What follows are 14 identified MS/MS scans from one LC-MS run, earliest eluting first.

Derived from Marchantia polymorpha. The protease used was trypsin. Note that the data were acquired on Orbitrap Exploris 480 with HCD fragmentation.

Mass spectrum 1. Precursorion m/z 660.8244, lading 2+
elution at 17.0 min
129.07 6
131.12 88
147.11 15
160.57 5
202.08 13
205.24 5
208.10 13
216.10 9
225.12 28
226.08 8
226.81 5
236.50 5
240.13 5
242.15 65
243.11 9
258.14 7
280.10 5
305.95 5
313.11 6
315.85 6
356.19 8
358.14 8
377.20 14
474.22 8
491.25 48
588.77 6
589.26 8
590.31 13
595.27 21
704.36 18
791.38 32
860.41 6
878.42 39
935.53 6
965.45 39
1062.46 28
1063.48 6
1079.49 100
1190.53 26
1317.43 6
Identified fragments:
mz,ion
147.11,y1 +K
377.20,y3 +TE
491.25,y4 +N
590.31,y5 +V
704.36,y6 +N
791.38,y7 +S
878.42,y8 +S
965.45,y9 +S
1079.49,y10 +N
242.15,b2 +LQ
356.19,b3 +N
258.14,y2-H2O
474.22,y4-NH3
860.41,y8-H2O
1062.46,y10-NH3
1190.53,y11-NH3
595.27,y11-H2O^2+
225.12,b2-NH3
202.08,int(NS)
216.10,int(NT)
243.11,int(QN)
Sequences that fit: {"LQNSSSNVNTEK": "99%"}
Molecular formula: C52H89N17O23
Monoisotopic mass: 1319.6317 Da
Measured neutral mass: 1319.634 Da
Residues whose order the peaks leave open: L1-Q2, T10-E11

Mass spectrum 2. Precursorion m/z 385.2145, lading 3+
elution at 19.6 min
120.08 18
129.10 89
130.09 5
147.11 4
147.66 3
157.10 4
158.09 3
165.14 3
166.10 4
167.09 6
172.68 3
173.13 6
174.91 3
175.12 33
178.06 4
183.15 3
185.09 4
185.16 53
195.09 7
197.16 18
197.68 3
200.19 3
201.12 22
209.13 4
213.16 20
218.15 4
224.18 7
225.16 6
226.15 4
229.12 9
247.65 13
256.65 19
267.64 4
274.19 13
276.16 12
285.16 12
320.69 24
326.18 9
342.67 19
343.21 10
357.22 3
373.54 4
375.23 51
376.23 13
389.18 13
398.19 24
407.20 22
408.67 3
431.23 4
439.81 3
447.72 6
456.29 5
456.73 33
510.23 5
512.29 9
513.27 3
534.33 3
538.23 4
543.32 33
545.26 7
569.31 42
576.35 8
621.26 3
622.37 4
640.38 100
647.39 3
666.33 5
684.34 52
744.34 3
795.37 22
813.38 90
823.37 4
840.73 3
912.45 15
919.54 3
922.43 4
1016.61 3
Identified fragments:
mz,ion
175.12,y1 +R
274.19,y2 +V
375.23,y3 +T
512.29,y4 +H
256.65,y4^2+
569.31,y5 +G
285.16,y5^2+
684.34,y6 +D
342.67,y6^2+
813.38,y7 +E
407.20,y7^2+
912.45,y8 +V
456.73,y8^2+
513.27,y9^2+ +L
158.09,y1-NH3
357.22,y3-H2O
247.65,y4-H2O^2+
276.16,y5-H2O^2+
666.33,y6-H2O
795.37,y7-H2O
398.19,y7-H2O^2+
447.72,y8-H2O^2+
224.18,b2-H2O
225.16,b2-NH3
167.09,int(GH-CO)
173.13,int(TV-CO)
185.16,int(LV-CO)
195.09,int(GH)
201.12,int(TV)
213.16,int(LV)
229.12,int(VE)
Sequences that fit: {"KLVEDGHTVR": "99%"}
Molecular formula: C49H84N16O16
Monoisotopic mass: 1152.6251 Da
Protein: DUF1731 domain-containing protein (AXG93_786s1230, A0A176WIY7)
Species: Marchantia polymorpha
Measured neutral mass: 1152.622 Da
Residues whose order the peaks leave open: none

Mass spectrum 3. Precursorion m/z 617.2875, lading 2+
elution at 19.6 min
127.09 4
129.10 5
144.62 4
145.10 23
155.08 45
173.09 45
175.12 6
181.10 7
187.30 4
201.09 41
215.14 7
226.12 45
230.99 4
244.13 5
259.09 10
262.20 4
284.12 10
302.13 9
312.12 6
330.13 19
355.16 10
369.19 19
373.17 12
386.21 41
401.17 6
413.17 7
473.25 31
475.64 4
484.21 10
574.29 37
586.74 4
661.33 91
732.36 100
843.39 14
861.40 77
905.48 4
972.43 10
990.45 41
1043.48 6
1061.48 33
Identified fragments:
mz,ion
175.12,y1 +R
386.21,y4 +PGG
473.25,y5 +S
574.29,y6 +T
661.33,y7 +S
732.36,y8 +A
861.40,y9 +E
990.45,y10 +E
1061.48,y11 +A
173.09,b2 +AT
244.13,b3 +A
373.17,b4 +E
369.19,y4-NH3
843.39,y9-H2O
972.43,y10-H2O
1043.48,y11-H2O
155.08,b2-H2O
226.12,b3-H2O
355.16,b4-H2O
484.21,b5-H2O
145.10,a2
201.09,int(AE)
259.09,int(EE)
284.12,int(TAE-H2O)
302.13,int(TAE)
312.12,int(AEE-H2O)
330.13,int(AEE)
401.17,int(AEEA)
Sequences that fit: {"ATAEEASTSPGGR": "99%"}
Molecular formula: C48H80N16O22
Monoisotopic mass: 1232.5633 Da
Protein: UDENN domain-containing protein (AXG93_763s1430, A0A176WPT7)
Species: Marchantia polymorpha
Measured neutral mass: 1232.560 Da
Residues whose order the peaks leave open: A1-T2, P10-G12

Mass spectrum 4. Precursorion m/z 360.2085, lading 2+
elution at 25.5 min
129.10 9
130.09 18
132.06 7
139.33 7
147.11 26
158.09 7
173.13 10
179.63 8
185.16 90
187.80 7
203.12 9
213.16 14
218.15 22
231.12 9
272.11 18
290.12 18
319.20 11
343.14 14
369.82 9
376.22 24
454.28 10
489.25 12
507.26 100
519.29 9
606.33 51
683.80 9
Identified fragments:
mz,ion
147.11,y1 +K
218.15,y2 +A
319.20,y3 +T
376.22,y4 +G
507.26,y5 +M
606.33,y6 +V
213.16,b2 +IV
129.10,y1-H2O
130.09,y1-NH3
489.25,y5-H2O
185.16,a2
203.12,int(VM-CO)
231.12,int(VM)
272.11,int(MGT-H2O)
290.12,int(MGT)
Sequences that fit: {"IVMGTAK": "99%"}
Molecular formula: C31H58N8O9S
Monoisotopic mass: 718.4047 Da
Measured neutral mass: 718.402 Da
Residues whose order the peaks leave open: none

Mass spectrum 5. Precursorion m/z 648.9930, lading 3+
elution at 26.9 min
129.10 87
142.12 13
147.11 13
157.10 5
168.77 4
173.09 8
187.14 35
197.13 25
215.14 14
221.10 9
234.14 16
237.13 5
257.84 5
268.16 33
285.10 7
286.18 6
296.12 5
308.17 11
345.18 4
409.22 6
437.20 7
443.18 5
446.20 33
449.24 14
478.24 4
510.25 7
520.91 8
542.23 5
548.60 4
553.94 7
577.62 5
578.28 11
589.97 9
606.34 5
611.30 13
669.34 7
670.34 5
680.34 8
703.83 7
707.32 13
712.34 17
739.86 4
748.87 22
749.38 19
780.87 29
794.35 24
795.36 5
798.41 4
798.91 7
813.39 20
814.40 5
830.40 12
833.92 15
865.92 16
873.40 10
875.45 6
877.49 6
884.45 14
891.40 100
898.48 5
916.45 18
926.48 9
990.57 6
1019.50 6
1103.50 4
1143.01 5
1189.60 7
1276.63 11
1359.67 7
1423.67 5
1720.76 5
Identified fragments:
mz,ion
147.11,y1 +K
234.14,y2 +S
449.24,y4 +SQ
578.28,y5 +E
707.32,y6 +E
794.35,y7 +S
891.40,y8 +P
446.20,y8^2+
1019.50,y9 +K
510.25,y9^2+
1189.60,y11 +GL
1276.63,y12 +S
1423.67,y13 +M(+15.99)
712.34,y13^2+
780.87,y14^2+ +H
830.40,y15^2+ +V
553.94,y15^3+
865.92,y16^2+ +A
577.62,y16^3+
916.45,y17^2+ +T
611.30,y17^3+
215.14,b2 +IT
286.18,b3 +A
669.34,b6 +VHM(+15.99)
813.39,b8 +SG
926.48,b9 +L
748.87,b14^2+
129.10,y1-H2O
345.18,y3-NH3
173.09,y3-NH3^2+
873.40,y8-H2O
437.20,y8-H2O^2+
1359.67,y13-CH4SO
680.34,y13-CH4SO^2+
703.83,y13-NH3^2+
798.41,y15-CH4SO^2+
833.92,y16-CH4SO^2+
884.45,y17-CH4SO^2+
197.13,b2-H2O
268.16,b3-H2O
990.57,b10-CH4SO
739.86,b14-H2O^2+
187.14,a2
898.48,a9
237.13,int(VH)
285.10,int(HM(+15.99))
308.17,int(AVH)
409.22,int(TAVH)
443.18,int(PSEE)
798.91,y15-CH4SO^2+ M+1
Sequences that fit: {"ITAVHM(+15.99)SGLKPSEESQSK": "99%"}
Molecular formula: C81H137N23O30S
Monoisotopic mass: 1943.9622 Da
Protein: LysM domain-containing protein (AXG93_4448s1050, A0A176VD03)
Species: Marchantia polymorpha
Measured neutral mass: 1943.957 Da
Residues whose order the peaks leave open: S15-Q16

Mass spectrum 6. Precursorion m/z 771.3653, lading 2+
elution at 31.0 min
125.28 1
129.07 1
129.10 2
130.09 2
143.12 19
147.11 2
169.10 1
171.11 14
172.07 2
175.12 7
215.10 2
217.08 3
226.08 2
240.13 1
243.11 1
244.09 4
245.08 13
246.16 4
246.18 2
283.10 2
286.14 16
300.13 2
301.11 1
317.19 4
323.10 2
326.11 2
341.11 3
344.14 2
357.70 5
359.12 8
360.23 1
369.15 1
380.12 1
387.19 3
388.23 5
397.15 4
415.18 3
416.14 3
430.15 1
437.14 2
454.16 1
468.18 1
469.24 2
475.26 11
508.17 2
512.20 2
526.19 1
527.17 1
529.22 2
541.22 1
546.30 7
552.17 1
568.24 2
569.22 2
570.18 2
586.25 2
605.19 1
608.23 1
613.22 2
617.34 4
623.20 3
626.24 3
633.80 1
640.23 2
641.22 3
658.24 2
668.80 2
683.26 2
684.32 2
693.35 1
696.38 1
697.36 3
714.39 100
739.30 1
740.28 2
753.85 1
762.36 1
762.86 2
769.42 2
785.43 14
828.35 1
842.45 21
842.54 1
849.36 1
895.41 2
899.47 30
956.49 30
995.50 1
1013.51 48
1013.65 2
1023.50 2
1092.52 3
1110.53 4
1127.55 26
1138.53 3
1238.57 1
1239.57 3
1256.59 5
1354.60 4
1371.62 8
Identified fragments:
mz,ion
175.12,y1 +R
246.16,y2 +A
317.19,y3 +A
388.23,y4 +A
475.26,y5 +S
546.30,y6 +A
617.34,y7 +A
714.39,y8 +P
785.43,y9 +A
842.45,y10 +G
899.47,y11 +G
956.49,y12 +G
1013.51,y13 +G
1127.55,y14 +N
1256.59,y15 +E
1371.62,y16 +D
171.11,b2 +AV
286.14,b3 +D
415.18,b4 +E
529.22,b5 +N
586.25,b6 +G
828.35,b10
696.38,y8-H2O
697.36,y8-NH3
995.50,y13-H2O
1110.53,y14-NH3
1239.57,y15-NH3
1354.60,y16-NH3
512.20,b5-NH3
568.24,b6-H2O
569.22,b6-NH3
626.24,b7-NH3
683.26,b8-NH3
739.30,b9-H2O
740.28,b9-NH3
143.12,a2
387.19,a4
762.36,precursor-H2O^2+
762.86,precursor-NH3^2+
129.07,int(GA)
169.10,int(AP)
172.07,int(NG)
215.10,int(VD)
217.08,int(DE-CO)
226.08,int(EN-H2O)
240.13,int(APA)
243.11,int(GGGA)
244.09,int(EN)
245.08,int(DE)
283.10,int(ENG-H2O)
301.11,int(ENG)
341.11,int(DEN-H2O)
344.14,int(VDE)
359.12,int(DEN)
416.14,int(DENG)
469.24,int(PAASAA)
Sequences that fit: {"AVDENGGGGAPAASAAAR": "99%"}
Molecular formula: C61H100N22O25
Monoisotopic mass: 1540.7230 Da
Protein: non-specific serine/threonine protein kinase (AXG93_3444s1000, A0A176VZE2)
Species: Marchantia polymorpha
Measured neutral mass: 1540.716 Da
Residues whose order the peaks leave open: A1-V2
Probably co-isolated: SSTGADKSDGFENVK (2+, m/z 771.36): y1 147.11, y2 246.18, y3 360.23, y6 693.35, b9 849.36, y8 895.41, y9 1023.50, y10 1138.53

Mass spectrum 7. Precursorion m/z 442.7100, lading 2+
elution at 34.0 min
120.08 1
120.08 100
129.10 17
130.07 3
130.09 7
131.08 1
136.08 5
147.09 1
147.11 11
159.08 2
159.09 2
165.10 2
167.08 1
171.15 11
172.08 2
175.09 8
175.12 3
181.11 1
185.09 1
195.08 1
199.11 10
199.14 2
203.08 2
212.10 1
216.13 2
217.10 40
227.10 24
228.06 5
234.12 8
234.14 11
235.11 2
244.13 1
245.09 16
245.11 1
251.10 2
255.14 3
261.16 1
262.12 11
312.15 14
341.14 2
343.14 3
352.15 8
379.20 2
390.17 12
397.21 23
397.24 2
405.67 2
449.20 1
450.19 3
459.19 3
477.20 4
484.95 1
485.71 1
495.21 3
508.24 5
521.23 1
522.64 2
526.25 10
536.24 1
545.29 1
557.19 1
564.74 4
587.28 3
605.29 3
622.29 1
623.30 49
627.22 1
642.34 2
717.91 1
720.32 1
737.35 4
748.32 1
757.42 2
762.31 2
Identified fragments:
mz,ion
147.11,y1 +K
234.14,y2 +S
397.21,y3 +Y
526.25,y4 +E
623.30,y5 +P
312.15,y5^2+
737.35,y6 +N
262.12,b2 +FN
129.10,y1-H2O
130.09,y1-NH3
216.13,y2-H2O
379.20,y3-H2O
508.24,y4-H2O
605.29,y5-H2O
720.32,y6-NH3
245.09,b2-NH3
234.12,a2
199.11,int(PE-CO)
212.10,int(NP)
227.10,int(PE)
251.10,int(YS)
341.14,int(NPE)
390.17,int(PEY)
477.20,int(PEYS)
120.08,imm. F
136.08,imm. Y
Sequences that fit: {"FNPEYSK": "99%"}
Molecular formula: C41H57N9O13
Monoisotopic mass: 883.4076 Da
Measured neutral mass: 883.405 Da
Residues whose order the peaks leave open: none

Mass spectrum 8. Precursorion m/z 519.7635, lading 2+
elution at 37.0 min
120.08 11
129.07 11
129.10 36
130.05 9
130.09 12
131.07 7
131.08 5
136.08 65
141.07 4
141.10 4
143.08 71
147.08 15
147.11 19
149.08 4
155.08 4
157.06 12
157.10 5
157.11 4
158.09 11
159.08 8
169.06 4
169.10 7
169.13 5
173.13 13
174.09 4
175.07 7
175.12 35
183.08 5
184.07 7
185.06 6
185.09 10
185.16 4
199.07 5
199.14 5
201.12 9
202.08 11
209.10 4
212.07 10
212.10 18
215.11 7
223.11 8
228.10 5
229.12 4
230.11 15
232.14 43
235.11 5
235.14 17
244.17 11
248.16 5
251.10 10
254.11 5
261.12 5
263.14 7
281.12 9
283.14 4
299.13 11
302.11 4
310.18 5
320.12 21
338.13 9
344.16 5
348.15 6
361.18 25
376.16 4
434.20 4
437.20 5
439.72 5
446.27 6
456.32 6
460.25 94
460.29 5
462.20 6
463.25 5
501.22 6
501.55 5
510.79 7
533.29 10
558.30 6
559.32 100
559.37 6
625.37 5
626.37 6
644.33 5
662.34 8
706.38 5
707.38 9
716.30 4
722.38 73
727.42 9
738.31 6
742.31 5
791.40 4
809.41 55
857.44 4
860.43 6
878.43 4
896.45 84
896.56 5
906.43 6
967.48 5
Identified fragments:
mz,ion
175.12,y1 +R
232.14,y2 +G
361.18,y3 +E
460.25,y4 +V
559.32,y5 +V
722.38,y6 +Y
809.41,y7 +S
896.45,y8 +S
967.48,y9 +A
143.08,b2 +AA
230.11,b3 +S
157.11,y1-H2O
158.09,y1-NH3
215.11,y2-NH3
344.16,y3-NH3
791.40,y7-H2O
878.43,y8-H2O
439.72,y8-H2O^2+
212.10,b3-H2O
299.13,b4-H2O
462.20,b5-H2O
131.08,int(AS-CO)
141.07,int(AS-H2O)
147.08,int(SS-CO)
157.06,int(SS-H2O)
159.08,int(AS)
175.07,int(SS)
199.14,int(VV)
201.12,int(VE-CO)
223.11,int(SY-CO)
229.12,int(VE)
235.14,int(YV-CO)
251.10,int(SY)
263.14,int(YV)
320.12,int(SSY-H2O)
338.13,int(SSY)
437.20,int(SSYV)
136.08,imm. Y
Sequences that fit: {"AASSYVVEGR": "99%"}
Molecular formula: C44H71N13O16
Monoisotopic mass: 1037.5142 Da
Measured neutral mass: 1037.512 Da
Residues whose order the peaks leave open: none

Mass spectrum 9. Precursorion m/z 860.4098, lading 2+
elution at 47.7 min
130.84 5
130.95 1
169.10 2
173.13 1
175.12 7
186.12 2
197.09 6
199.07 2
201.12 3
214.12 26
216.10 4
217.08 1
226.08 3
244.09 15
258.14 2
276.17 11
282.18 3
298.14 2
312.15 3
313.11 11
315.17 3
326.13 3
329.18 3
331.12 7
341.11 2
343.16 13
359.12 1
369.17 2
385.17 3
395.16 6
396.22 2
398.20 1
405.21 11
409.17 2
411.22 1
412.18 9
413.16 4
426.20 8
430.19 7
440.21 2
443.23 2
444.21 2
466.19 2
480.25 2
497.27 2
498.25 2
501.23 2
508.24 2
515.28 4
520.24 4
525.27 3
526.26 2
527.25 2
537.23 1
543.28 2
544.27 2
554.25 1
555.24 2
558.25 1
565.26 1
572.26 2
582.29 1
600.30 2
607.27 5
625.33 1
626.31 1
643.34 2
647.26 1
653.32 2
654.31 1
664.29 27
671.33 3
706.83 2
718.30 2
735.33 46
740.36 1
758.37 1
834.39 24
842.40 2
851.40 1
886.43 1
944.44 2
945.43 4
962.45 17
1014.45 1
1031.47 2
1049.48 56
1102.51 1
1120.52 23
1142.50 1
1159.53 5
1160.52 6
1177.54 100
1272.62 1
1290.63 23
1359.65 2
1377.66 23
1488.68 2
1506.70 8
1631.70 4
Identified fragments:
mz,ion
175.12,y1 +R
276.17,y2 +T
405.21,y3 +E
520.24,y4 +D
607.27,y5 +S
664.29,y6 +G
735.33,y7 +A
834.39,y8 +V
962.45,y9 +Q
1049.48,y10 +S
1120.52,y11 +A
1177.54,y12 +G
1290.63,y13 +L
1377.66,y14 +S
1506.70,y15 +E
214.12,b2 +VN
343.16,b3 +E
430.19,b4 +S
543.28,b5 +L
600.30,b6 +G
671.33,b7 +A
758.37,b8 +S
886.43,b9 +Q
647.26,y6-NH3
718.30,y7-NH3
944.44,y9-H2O
945.43,y9-NH3
1031.47,y10-H2O
1102.51,y11-H2O
1159.53,y12-H2O
1160.52,y12-NH3
1272.62,y13-H2O
1359.65,y14-H2O
1488.68,y15-H2O
197.09,b2-NH3
326.13,b3-NH3
412.18,b4-H2O
413.16,b4-NH3
525.27,b5-H2O
582.29,b6-H2O
653.32,b7-H2O
654.31,b7-NH3
740.36,b8-H2O
186.12,a2
315.17,a3
515.28,a5
643.34,a7
851.40,precursor-H2O^2+
173.13,int(SL-CO)
199.07,int(ES-H2O)
201.12,int(SL)
216.10,int(SQ)
217.08,int(ES)
226.08,int(NE-H2O)
244.09,int(NE)
258.14,int(SLG)
313.11,int(NES-H2O)
329.18,int(SLGA)
331.12,int(NES)
444.21,int(NESL)
Sequences that fit: {"VNESLGASQVAGSDETR": "99%"}
Molecular formula: C68H114N22O30
Monoisotopic mass: 1718.8071 Da
Protein: Uncharacterized protein (AXG93_1847s1050, A0A176VFG5)
Species: Marchantia polymorpha
Measured neutral mass: 1718.805 Da
Residues whose order the peaks leave open: V1-N2

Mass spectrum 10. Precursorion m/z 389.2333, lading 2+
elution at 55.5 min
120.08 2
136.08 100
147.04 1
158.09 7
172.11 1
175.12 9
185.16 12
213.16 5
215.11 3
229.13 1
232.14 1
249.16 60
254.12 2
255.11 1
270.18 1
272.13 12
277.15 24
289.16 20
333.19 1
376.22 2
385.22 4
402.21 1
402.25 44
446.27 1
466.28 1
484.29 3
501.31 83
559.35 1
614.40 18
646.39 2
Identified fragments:
mz,ion
175.12,y1 +R
232.14,y2 +G
289.16,y3 +G
402.25,y4 +I
501.31,y5 +V
614.40,y6 +L
277.15,b2 +YL
376.22,b3 +V
158.09,y1-NH3
215.11,y2-NH3
272.13,y3-NH3
385.22,y4-NH3
484.29,y5-NH3
249.16,a2
185.16,int(LV-CO)
213.16,int(LV)
270.18,int(VIG)
136.08,imm. Y
Sequences that fit: {"YLVIGGR": "99%"}
Molecular formula: C36H60N10O9
Monoisotopic mass: 776.4545 Da
Protein: BING4 C-terminal domain-containing protein (AXG93_1502s1240, A0A176WDN7)
Species: Marchantia polymorpha
Measured neutral mass: 776.452 Da
Residues whose order the peaks leave open: none
Probably co-isolated: MSILGTR (2+, m/z 389.22): y3 333.19, y4 446.27, y5 559.35, y6 646.39

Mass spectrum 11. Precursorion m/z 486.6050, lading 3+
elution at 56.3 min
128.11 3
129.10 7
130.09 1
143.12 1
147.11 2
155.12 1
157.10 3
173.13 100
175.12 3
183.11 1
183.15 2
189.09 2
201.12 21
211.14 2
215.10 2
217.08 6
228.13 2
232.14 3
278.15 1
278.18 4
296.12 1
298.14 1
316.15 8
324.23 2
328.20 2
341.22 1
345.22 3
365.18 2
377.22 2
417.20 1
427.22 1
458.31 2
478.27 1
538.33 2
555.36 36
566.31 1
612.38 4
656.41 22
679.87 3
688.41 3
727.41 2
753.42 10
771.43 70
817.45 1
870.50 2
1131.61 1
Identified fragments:
mz,ion
147.11,y1 +K
278.15,y2 +M
365.18,y3 +S
478.27,y4 +L
688.41,y6 +PI
817.45,y7 +E
1131.61,y10 +GEK
566.31,y10^2+
679.87,y13^2+ +GAV
157.10,b2 +VG
228.13,b3 +A
130.09,y1-NH3
129.10,a2
Sequences that fit: {"VGAVGEKEPILSMK": "90%"}
Molecular formula: C64H112N16O20S
Monoisotopic mass: 1456.7960 Da
Measured neutral mass: 1456.793 Da
Residues whose order the peaks leave open: G5-K7, P9-I10

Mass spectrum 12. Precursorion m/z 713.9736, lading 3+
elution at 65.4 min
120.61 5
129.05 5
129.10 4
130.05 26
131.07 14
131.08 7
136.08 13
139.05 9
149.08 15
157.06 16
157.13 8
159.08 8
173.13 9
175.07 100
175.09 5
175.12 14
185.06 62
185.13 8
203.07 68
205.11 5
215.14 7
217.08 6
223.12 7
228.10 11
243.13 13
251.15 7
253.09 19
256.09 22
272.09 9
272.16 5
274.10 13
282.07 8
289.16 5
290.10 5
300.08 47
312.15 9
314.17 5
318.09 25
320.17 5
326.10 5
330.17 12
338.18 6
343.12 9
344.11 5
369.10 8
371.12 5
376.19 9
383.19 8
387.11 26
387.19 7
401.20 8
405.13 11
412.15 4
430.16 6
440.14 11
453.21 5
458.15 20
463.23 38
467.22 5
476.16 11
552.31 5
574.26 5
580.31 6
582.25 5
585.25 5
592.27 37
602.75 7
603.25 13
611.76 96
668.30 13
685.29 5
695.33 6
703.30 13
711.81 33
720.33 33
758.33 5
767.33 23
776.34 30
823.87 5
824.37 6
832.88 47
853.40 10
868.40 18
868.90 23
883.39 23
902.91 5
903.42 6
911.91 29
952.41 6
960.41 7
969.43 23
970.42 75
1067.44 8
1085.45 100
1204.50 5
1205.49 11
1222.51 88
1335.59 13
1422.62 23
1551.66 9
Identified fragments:
mz,ion
175.12,y1 +R
289.16,y2 +N
376.19,y3 +S
463.23,y4 +S
592.27,y5 +E
720.33,y6 +Q
883.39,y7 +Y
970.42,y8 +S
1085.45,y9 +D
1222.51,y10 +H
611.76,y10^2+
1335.59,y11 +I
668.30,y11^2+
1422.62,y12 +S
711.81,y12^2+
1551.66,y13 +E
776.34,y13^2+
832.88,y14^2+ +L
868.40,y15^2+ +A
911.91,y16^2+ +S
969.43,y17^2+ +D
203.07,b2 +DS
318.09,b3 +D
405.13,b4 +S
476.16,b5 +A
574.26,y5-H2O
703.30,y6-NH3
952.41,y8-H2O
1067.44,y9-H2O
1204.50,y10-H2O
1205.49,y10-NH3
602.75,y10-H2O^2+
767.33,y13-H2O^2+
823.87,y14-H2O^2+
902.91,y16-H2O^2+
185.06,b2-H2O
300.08,b3-H2O
387.11,b4-H2O
458.15,b5-H2O
175.07,a2
290.10,a3
131.08,int(SA-CO)
157.13,int(AL-CO)
159.08,int(SA)
185.13,int(AL)
215.14,int(LE-CO)
217.08,int(ES)
243.13,int(LE)
251.15,int(IH)
253.09,int(HD)
256.09,int(DSA-H2O)
272.16,int(SAL)
274.10,int(DSA)
312.15,int(LES-H2O)
314.17,int(ALE)
320.17,int(SIH-H2O)
330.17,int(LES)
338.18,int(SIH)
387.19,int(DSAL)
401.20,int(SALE)
453.21,int(SIHD)
467.22,int(ESIH)
136.08,imm. Y
824.37,y14-H2O^2+ M+1
868.90,y15^2+ M+1
903.42,y16-H2O^2+ M+1
Sequences that fit: {"DSDSALESIHDSYQESSNR": "99%"}
Molecular formula: C85H130N26O39
Monoisotopic mass: 2138.8988 Da
Protein: Uncharacterized protein (Mp_1g20920, A0AAF6ASG5)
Species: Marchantia polymorpha
Measured neutral mass: 2138.899 Da
Residues whose order the peaks leave open: D1-S2

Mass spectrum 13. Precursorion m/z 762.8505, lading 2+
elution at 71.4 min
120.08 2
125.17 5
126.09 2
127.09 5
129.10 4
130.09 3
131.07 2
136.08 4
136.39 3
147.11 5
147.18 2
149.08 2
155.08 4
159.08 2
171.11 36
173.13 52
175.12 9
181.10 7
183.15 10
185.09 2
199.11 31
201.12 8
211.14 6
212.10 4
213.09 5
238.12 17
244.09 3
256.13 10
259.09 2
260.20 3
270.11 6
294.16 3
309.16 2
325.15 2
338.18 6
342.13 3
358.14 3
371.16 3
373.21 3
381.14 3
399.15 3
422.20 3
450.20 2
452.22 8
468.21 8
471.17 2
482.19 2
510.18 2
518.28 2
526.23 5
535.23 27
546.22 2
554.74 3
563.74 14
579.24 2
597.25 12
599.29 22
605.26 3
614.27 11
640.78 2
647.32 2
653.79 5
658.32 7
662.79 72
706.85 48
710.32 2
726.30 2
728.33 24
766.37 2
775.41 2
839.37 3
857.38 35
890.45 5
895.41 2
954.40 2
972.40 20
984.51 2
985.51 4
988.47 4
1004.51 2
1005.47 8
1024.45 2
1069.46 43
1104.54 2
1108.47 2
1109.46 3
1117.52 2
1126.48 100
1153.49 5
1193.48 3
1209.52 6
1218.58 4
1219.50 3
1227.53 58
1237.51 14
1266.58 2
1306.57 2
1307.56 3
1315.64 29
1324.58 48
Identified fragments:
mz,ion
175.12,y1 +R
338.18,y2 +Y
452.22,y3 +N
599.29,y4 +F
728.33,y5 +E
857.38,y6 +E
972.40,y7 +D
1069.46,y8 +P
535.23,y8^2+
1126.48,y9 +G
563.74,y9^2+
1227.53,y10 +T
614.27,y10^2+
1324.58,y11 +P
662.79,y11^2+
201.12,b2 +SI
710.32,y5-H2O
839.37,y6-H2O
954.40,y7-H2O
526.23,y8-H2O^2+
1108.47,y9-H2O
1109.46,y9-NH3
554.74,y9-H2O^2+
1209.52,y10-H2O
605.26,y10-H2O^2+
1306.57,y11-H2O
1307.56,y11-NH3
653.79,y11-H2O^2+
173.13,a2
127.09,int(GP-CO)
155.08,int(GP)
159.08,int(TG)
171.11,int(PT-CO)
181.10,int(PT-H2O)
185.09,int(PD-CO)
199.11,int(PT)
213.09,int(PD)
238.12,int(PTG-H2O)
256.13,int(PTG)
259.09,int(EE)
270.11,int(GPD)
342.13,int(PDE)
371.16,int(TGPD)
399.15,int(GPDE)
468.21,int(PTGPD)
471.17,int(PDEE)
120.08,imm. F
136.08,imm. Y
Sequences that fit: {"SIPTGPDEEFNYR": "99%"}
Molecular formula: C67H97N17O24
Monoisotopic mass: 1523.6892 Da
Protein: Photosynthesis system II assembly factor Ycf48/Hcf136-like domain-containing protein (AXG93_2278s1110, A0A176WI58)
Species: Marchantia polymorpha
Measured neutral mass: 1523.686 Da
Residues whose order the peaks leave open: S1-I2
Probably co-isolated: LPPNVDSGVEEELK (2+, m/z 763.39): y1 147.11, b2 211.14, y2 260.20, y4 518.28, y5 647.32, y8 890.45, y9 1005.47, y10 1104.54, y11 1218.58, b12 1266.58, y12 1315.64

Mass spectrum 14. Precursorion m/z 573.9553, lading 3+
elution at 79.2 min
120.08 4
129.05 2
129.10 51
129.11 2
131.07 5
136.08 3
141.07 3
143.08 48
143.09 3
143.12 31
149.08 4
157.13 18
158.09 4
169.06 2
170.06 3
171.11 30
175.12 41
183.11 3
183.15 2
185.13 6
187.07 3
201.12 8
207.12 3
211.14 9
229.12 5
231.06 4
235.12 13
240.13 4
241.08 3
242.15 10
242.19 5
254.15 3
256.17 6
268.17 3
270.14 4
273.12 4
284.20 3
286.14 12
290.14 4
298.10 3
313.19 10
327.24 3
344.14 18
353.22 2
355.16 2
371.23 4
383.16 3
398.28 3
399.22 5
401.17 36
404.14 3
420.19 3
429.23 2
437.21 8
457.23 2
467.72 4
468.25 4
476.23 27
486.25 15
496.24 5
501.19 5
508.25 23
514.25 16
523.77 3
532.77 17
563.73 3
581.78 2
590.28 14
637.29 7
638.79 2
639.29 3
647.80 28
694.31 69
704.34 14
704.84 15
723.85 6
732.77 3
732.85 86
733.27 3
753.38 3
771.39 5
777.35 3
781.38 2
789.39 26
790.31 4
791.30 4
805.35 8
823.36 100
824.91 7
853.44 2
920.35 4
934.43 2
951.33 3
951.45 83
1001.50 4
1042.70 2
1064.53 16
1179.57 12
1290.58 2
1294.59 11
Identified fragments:
mz,ion
175.12,y1 +R
290.14,y2 +D
437.21,y3 +F
508.25,y4 +A
637.29,y5 +E
694.31,y6 +G
823.36,y7 +E
951.45,y8 +K
476.23,y8^2+
1064.53,y9 +I
532.77,y9^2+
1179.57,y10 +D
590.28,y10^2+
1294.59,y11 +D
647.80,y11^2+
704.34,y12^2+ +L
732.85,y13^2+ +G
789.39,y14^2+ +L
824.91,y15^2+ +A
143.08,b2 +AA
256.17,b3 +L
313.19,b4 +G
158.09,y1-NH3
273.12,y2-NH3
420.19,y3-NH3
805.35,y7-H2O
934.43,y8-NH3
467.72,y8-NH3^2+
523.77,y9-H2O^2+
581.78,y10-NH3^2+
638.79,y11-H2O^2+
723.85,y13-H2O^2+
143.12,int(LG-CO)
157.13,int(AL-CO)
169.06,int(EG-H2O)
171.11,int(LG)
185.13,int(AL)
187.07,int(EG)
201.12,int(LD-CO)
229.12,int(LD)
231.06,int(DD)
242.15,int(ALG)
242.19,int(IK)
284.20,int(LGL)
286.14,int(GLD)
344.14,int(LDD)
353.22,int(IKE-H2O)
371.23,int(IKE)
399.22,int(LGLD)
401.17,int(GLDD)
457.23,int(LDDI)
486.25,int(DIKE)
120.08,imm. F
639.29,y11-H2O^2+ M+1
704.84,y12^2+ M+1
Sequences that fit: {"AALGLDDIKEGEAFDR": "99%"}
Molecular formula: C74H118N20O27
Monoisotopic mass: 1718.8475 Da
Protein: CWF21 domain-containing protein (AXG93_517s1310, A0A176VLH2)
Species: Marchantia polymorpha
Measured neutral mass: 1718.844 Da
Residues whose order the peaks leave open: none